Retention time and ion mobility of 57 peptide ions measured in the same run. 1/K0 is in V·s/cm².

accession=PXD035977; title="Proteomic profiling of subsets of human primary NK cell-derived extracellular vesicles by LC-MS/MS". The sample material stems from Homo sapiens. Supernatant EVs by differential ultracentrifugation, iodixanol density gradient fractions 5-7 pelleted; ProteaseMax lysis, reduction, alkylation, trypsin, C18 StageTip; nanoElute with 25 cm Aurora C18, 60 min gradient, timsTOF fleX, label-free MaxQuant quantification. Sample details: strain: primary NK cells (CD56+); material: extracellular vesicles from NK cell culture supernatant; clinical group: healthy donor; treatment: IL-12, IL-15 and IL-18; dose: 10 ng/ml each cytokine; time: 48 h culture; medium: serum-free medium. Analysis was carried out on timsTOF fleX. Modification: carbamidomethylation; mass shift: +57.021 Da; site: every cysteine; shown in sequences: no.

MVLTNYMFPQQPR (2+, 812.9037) RT 35.3 min; 1/K0 = 1.054
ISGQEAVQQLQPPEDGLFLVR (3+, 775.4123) RT 44.5 min; 1/K0 = 1.020
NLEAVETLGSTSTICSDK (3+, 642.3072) RT 28.0 min; 1/K0 = 0.957
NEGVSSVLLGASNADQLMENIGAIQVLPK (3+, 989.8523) RT 58.1 min; 1/K0 = 1.181
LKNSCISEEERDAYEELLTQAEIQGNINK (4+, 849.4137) RT 38.4 min; 1/K0 = 1.062
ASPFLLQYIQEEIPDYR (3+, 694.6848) RT 55.6 min; 1/K0 = 0.921
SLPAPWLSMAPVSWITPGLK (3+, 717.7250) RT 60.5 min; 1/K0 = 0.874
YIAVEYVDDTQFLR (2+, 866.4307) RT 40.1 min; 1/K0 = 1.091
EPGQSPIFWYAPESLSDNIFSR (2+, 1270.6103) RT 56.2 min; 1/K0 = 1.271
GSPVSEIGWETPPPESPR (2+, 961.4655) RT 29.6 min; 1/K0 = 1.119
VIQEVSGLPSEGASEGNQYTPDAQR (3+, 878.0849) RT 25.6 min; 1/K0 = 1.078
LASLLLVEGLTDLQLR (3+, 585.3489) RT 57.7 min; 1/K0 = 0.909
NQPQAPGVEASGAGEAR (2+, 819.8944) RT 11.3 min; 1/K0 = 1.015
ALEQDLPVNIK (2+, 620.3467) RT 27.6 min; 1/K0 = 0.945
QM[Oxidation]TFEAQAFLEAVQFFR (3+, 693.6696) RT 59.5 min; 1/K0 = 0.985
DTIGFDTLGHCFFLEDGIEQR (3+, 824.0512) RT 50.4 min; 1/K0 = 1.045
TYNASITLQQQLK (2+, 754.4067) RT 23.5 min; 1/K0 = 1.020
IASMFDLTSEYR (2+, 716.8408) RT 36.2 min; 1/K0 = 0.977
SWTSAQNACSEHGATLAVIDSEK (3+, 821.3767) RT 23.5 min; 1/K0 = 0.947
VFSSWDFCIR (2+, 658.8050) RT 38.2 min; 1/K0 = 0.943
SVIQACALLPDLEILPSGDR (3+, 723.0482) RT 54.4 min; 1/K0 = 0.932
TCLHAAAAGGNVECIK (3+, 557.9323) RT 12.5 min; 1/K0 = 0.886
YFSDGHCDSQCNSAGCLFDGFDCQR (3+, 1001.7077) RT 30.9 min; 1/K0 = 1.005
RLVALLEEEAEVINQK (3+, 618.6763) RT 37.4 min; 1/K0 = 0.908
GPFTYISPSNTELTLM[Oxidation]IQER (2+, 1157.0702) RT 43.1 min; 1/K0 = 1.257
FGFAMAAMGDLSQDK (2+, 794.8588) RT 39.7 min; 1/K0 = 1.085
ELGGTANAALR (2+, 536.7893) RT 12.7 min; 1/K0 = 0.866
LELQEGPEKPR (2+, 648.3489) RT 11.3 min; 1/K0 = 0.938
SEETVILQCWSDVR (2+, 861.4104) RT 36.9 min; 1/K0 = 1.079
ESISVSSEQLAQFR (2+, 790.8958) RT 28.7 min; 1/K0 = 1.050
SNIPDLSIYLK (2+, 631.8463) RT 39.4 min; 1/K0 = 0.933
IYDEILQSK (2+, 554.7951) RT 21.8 min; 1/K0 = 0.875
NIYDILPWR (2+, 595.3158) RT 46.2 min; 1/K0 = 0.909
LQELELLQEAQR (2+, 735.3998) RT 32.2 min; 1/K0 = 1.022
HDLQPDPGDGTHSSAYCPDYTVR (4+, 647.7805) RT 18.4 min; 1/K0 = 0.928
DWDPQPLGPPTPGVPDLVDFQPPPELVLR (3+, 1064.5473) RT 60.6 min; 1/K0 = 1.056
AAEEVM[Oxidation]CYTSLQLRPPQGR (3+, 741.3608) RT 24.9 min; 1/K0 = 0.985
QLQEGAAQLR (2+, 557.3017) RT 11.5 min; 1/K0 = 0.882
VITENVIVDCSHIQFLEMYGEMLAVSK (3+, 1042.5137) RT 56.5 min; 1/K0 = 1.095
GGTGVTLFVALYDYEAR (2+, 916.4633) RT 51.8 min; 1/K0 = 1.165
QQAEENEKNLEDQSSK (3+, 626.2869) RT 8.0 min; 1/K0 = 0.870
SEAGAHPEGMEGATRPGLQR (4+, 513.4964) RT 10.4 min; 1/K0 = 0.865
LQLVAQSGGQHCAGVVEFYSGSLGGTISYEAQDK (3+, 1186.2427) RT 39.7 min; 1/K0 = 1.122
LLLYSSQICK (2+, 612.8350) RT 24.9 min; 1/K0 = 0.943
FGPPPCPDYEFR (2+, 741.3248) RT 27.7 min; 1/K0 = 0.995
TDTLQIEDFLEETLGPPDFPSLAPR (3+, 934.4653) RT 62.4 min; 1/K0 = 1.012
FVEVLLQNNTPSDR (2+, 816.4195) RT 28.9 min; 1/K0 = 1.072
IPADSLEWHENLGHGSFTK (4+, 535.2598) RT 24.4 min; 1/K0 = 0.872
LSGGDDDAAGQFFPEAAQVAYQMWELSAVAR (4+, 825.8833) RT 64.1 min; 1/K0 = 1.024
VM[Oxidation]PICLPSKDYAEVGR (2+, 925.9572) RT 24.4 min; 1/K0 = 1.153
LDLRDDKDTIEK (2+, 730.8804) RT 12.3 min; 1/K0 = 0.984
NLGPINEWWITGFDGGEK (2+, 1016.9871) RT 52.6 min; 1/K0 = 1.150
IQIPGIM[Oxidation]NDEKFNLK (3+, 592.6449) RT 30.7 min; 1/K0 = 0.856
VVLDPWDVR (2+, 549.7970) RT 32.6 min; 1/K0 = 0.883
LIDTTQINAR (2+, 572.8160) RT 16.7 min; 1/K0 = 0.890
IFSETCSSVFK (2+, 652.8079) RT 23.5 min; 1/K0 = 0.940
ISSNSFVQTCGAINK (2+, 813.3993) RT 20.1 min; 1/K0 = 1.050